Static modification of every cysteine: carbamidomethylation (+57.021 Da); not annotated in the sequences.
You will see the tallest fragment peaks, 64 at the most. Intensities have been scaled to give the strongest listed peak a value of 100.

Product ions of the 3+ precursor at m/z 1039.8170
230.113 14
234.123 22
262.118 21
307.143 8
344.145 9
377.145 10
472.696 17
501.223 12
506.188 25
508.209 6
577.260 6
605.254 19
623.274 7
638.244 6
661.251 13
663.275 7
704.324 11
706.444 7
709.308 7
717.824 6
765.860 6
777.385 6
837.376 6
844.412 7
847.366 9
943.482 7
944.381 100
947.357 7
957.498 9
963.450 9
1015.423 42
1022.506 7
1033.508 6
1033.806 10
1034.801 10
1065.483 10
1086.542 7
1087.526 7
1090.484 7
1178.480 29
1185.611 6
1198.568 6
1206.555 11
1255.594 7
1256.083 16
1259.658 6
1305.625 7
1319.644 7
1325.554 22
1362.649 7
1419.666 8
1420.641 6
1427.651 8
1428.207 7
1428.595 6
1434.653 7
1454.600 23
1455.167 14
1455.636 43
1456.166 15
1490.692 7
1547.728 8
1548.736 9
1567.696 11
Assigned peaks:
- 623.274: b6
- 663.275: y5
- 704.324: b7-H2O
- 837.376: b8
- 1033.806: prec-H2O 3+
- 1065.483: b10
- 1090.484: y9
- 1198.568: y20 2+
- 1319.644: y11
- 1419.666: y24 2+
- 1455.167: y25 2+
- 1490.692: y26 2+
Top hit: HAADEVVDEVKEFAEETKQDALEEEEK
How sure: 0.90
Next best: none
PTMs: none | Mass error: -0.6 ppm | Intensity explained: 12% | Backbone bonds with an ion: 10 of 26 | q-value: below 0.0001 | Neutral mass: 3116.429 Da | Order not fixed by the main ion series: D4-V6, E9-V10, K11-E16, T17-K18, Q19-L22, E23-K27

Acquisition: Sample from Nasonia vitripennis. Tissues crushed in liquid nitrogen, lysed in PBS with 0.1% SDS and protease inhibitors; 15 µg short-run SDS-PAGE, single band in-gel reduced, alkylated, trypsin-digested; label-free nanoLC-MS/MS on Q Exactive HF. enzyme=trypsin. The measurements were made on Q Exactive HF.